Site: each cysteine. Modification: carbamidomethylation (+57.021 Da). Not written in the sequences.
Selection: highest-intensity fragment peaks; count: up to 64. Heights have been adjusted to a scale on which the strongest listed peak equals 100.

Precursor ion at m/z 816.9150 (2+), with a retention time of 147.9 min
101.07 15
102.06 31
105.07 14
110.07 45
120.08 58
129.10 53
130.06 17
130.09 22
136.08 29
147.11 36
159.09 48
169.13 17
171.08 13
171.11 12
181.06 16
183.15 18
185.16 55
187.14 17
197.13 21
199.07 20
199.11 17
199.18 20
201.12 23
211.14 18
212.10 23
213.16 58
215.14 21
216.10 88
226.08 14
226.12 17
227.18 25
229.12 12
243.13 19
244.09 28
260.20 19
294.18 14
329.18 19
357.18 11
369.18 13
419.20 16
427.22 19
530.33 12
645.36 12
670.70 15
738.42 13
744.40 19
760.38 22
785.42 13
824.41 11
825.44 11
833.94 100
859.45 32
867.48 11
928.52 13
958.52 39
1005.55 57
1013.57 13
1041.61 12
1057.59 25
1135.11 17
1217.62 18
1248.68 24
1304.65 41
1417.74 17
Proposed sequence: SQLSCVVVDDIERL (prob. 0.99)
Modified residues: only the fixed ones | Molecular formula: C68H117N19O25S | Theoretical neutral mass: 1631.8189 Da | Explained intensity: 24% | Cleavages seen: 9 of 13 | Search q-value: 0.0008 | Source protein: Vesicle-fusing ATPase (NSF, P46459) | Protein positions: 595-608 | Taxon: Homo sapiens | Observed mass: 1631.815 Da | Specificity: one end was not made by the enzyme
What each peak is: 530.33 y4, 645.36 y5, 760.38 y6, 859.45 y7, 958.52 y8, 1057.59 y9, 1217.62 y10, 1304.65 y11, 1417.74 y12, 216.10 b2, 329.18 b3, 199.07 b2-NH3, 101.07 imm(Q), 102.06 imm(E)

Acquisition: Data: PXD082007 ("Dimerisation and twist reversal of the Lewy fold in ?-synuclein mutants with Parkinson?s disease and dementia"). The specimen is from Homo sapiens. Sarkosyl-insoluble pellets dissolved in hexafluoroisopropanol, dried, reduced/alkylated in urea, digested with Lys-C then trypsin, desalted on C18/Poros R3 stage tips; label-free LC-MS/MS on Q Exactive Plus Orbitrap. Sample conditions: material: brain; extract: sarkosyl-insoluble fraction; method: label-free LC-MS/MS, Q Exactive Plus. The protease used was trypsin. The method of fragmentation was HCD.